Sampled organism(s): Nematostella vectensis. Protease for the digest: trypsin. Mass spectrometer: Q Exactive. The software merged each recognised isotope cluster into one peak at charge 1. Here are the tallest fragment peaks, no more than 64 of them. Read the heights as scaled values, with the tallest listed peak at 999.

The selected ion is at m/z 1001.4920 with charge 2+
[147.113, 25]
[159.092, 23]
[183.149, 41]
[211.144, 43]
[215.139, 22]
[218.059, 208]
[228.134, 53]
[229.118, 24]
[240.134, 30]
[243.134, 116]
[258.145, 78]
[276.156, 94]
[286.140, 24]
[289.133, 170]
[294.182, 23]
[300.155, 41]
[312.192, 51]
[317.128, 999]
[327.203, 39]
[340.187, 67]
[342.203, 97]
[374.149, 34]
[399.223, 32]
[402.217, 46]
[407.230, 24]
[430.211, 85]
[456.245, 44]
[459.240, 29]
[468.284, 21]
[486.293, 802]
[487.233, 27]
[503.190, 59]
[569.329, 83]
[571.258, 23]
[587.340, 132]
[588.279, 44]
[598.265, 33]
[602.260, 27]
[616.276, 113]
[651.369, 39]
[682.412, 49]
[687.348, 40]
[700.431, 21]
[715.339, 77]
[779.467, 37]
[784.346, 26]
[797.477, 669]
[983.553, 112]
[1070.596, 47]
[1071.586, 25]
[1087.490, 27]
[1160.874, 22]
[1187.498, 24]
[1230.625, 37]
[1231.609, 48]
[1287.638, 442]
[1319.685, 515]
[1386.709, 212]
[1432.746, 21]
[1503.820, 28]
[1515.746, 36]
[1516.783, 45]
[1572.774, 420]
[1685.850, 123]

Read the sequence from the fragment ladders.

Since the precursor at m/z 1001.4920 has charge 2+, its neutral mass is 2000.969 Da.

Start at 19.018 (water plus a proton) and follow the y series from the C-terminus:
y1 147.113: +128.095 = K
y2 276.156: +129.043 = E
y4 486.293: +210.137 = a gap that could be L/I + P
y5 587.340: +101.047 = T
y7 797.477: +210.137 = a gap that could be L/I + P
y8 983.553: +186.076 = W
y9 1070.596: +87.043 = S
y10 1230.625: +160.029 = C(+57.02)
y11 1287.638: +57.013 = G
y12 1386.709: +99.071 = V
y13 1515.746: +129.037 = E
y14 1572.774: +57.028 = G
y15 1685.850: +113.076 = L/I
Remainder from the last y ion to MH+: 316.13 = a gap that could be C(+57.02) + R

The b-ion series, read from the N-terminus, with a start of 1.007 (one proton):
b2 218.059: +217.052 = a gap that could be C(+57.02) + G
b3 317.128: +99.069 = V
b4 430.211: +113.083 = L/I
b5 487.233: +57.022 = G
b6 616.276: +129.043 = E
b7 715.339: +99.063 = V

Partial sequence: {217.052}VLGEVGC(+57.02)SW{210.137}T{210.137}EK. L stands for leucine or isoleucine, which have the same mass.

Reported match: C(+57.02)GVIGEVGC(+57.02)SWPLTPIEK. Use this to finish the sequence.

217.052 Da is C(+57.02)G, whose residues add up to 217.052.
210.137 Da is PL, whose residues add up to 210.137.
210.137 Da is PI, whose residues add up to 210.137.
Calculated mass 2000.970 Da; observed 2000.969 Da.

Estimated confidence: firm, 99%
Peak annotations: 317.13 [b3], 486.29 [y4], 797.48 [y7], 1287.64 [y11], 1572.77 [y14], 1386.71 [y12], 218.06 [b2], 289.13 [a3], 587.34 [y5], 1685.85 [y15], 243.13 [int IE], 616.28 [b6], 983.55 [y8], 276.16 [y2], 430.21 [b4], 569.33 [y5-H2O], 258.15 [y2-H2O], 715.34 [b7], 340.19 [int PIE], 312.19 [int PLT], 682.41 [y6-H2O], 1070.60 [y9], 402.22 [a4], 588.28 [a6], 211.14 [int PL], 300.16 [int IGE], 183.15 [int PL-CO], 687.35 [a7], 327.20 [int GVIG], 651.37 [int PLTPIE], 779.47 [y7-H2O], 1230.63 [y10], 1515.75 [y13], 598.27 [b6-H2O], 399.22 [int VIGE], 459.24 [a5], 487.23 [b5], 147.11 [y1], 1187.50 [b11-H2O], 286.14 [int GEV], 229.12 [int EV], 294.18 [int PLT-H2O], 159.09 [imm(W)], 215.14 [int LT], 468.28 [y4-H2O]